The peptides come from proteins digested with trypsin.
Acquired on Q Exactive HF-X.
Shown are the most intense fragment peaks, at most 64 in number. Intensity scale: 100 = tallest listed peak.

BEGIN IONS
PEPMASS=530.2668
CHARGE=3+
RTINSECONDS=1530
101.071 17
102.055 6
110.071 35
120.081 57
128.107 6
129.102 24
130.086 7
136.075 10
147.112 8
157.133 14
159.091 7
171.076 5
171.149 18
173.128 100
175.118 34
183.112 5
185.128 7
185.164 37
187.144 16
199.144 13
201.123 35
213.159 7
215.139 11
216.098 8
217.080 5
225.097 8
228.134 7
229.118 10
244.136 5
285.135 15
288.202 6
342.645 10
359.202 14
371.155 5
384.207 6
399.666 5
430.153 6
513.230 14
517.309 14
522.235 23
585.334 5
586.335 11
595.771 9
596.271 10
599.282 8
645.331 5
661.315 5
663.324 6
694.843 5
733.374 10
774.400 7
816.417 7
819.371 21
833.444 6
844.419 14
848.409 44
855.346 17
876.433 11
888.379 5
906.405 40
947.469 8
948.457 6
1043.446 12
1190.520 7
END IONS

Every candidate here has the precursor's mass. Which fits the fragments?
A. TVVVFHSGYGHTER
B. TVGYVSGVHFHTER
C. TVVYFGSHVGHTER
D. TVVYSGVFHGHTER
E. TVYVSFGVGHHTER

The answer is A. b and y ions matched: 10 for A, 3 for B, 4 for C, 4 for D and 3 for E.

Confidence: 0.99
Peaks accounted for: 102.055 [immonium E]; 110.071 [immonium H]; 120.081 [immonium F]; 136.075 [immonium Y]; 171.149 [internal VV-CO]; 173.128 [a2]; 175.118 [y1]; 183.112 [b2-H2O]; 199.144 [internal VV]; 201.123 [b2]; 225.097 [internal HS]; 285.135 [internal FH]; 513.230 [y9-H2O++]; 522.235 [y9++]; 595.771 [y10++]; 596.271 [y10++ M+1]; 599.282 [y5]; 694.843 [y12++]; 819.371 [y7]; 888.379 [y8-H2O]; 906.405 [y8]; 1043.446 [y9]; 1190.520 [y10]